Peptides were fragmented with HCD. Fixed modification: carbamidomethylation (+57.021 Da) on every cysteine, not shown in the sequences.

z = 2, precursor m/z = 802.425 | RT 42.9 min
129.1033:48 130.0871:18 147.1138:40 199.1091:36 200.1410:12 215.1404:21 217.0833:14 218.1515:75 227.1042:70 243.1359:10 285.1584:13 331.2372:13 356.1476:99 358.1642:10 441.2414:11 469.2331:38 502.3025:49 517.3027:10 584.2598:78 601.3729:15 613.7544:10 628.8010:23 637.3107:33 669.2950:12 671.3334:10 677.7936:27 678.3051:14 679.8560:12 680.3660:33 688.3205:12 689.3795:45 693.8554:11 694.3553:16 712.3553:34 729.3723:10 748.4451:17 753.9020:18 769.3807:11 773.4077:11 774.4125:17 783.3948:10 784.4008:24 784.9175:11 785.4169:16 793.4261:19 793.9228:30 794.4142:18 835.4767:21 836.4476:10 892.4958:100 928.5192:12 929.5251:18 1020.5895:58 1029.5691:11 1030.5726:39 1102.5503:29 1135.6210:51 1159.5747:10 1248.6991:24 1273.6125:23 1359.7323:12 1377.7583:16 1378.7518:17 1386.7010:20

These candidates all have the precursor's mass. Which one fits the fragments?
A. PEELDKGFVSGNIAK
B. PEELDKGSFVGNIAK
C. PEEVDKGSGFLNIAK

B: PEELDKGSFVGNIAK. Ion matches (b and y): 25 for A, 27 for B and 15 for C.

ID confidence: 99%
Ion assignments: y9+ (892.4958), b3+ (356.1476), b5+ (584.2598), y2+ (218.1515), b2+ (227.1042), y10+ (1020.5895), y11+ (1135.6210), y5+ (502.3025), y1-H2O+ (129.1033), y13++ (689.3795), y1+ (147.1138), b4+ (469.2331), a2+ (199.1091), b6+ (712.3553), y13-H2O++ (680.3660), b12++ (637.3107), precursor-NH3++ (793.9228), b10+ (1102.5503), y12+ (1248.6991), b12+ (1273.6125), b12-NH3++ (628.8010), int(EL-CO) (215.1404), y8+ (835.4767), b13+ (1386.7010), precursor-H2O++ (793.4261), y14++ (753.9020), y1-NH3+ (130.0871), y13+ isotope (1378.7518), y7+ (748.4451), b6-H2O+ (694.3553), y13+ (1377.7583), y6+ (601.3729), int(GNI) (285.1584), y3+ (331.2372), y13-H2O+ (1359.7323), y2-H2O+ (200.1410), b13++ (693.8554), b7+ (769.3807), a4+ (441.2414), b14++ (729.3723), b11+ (1159.5747), int(ELD) (358.1642), int(EL) (243.1359)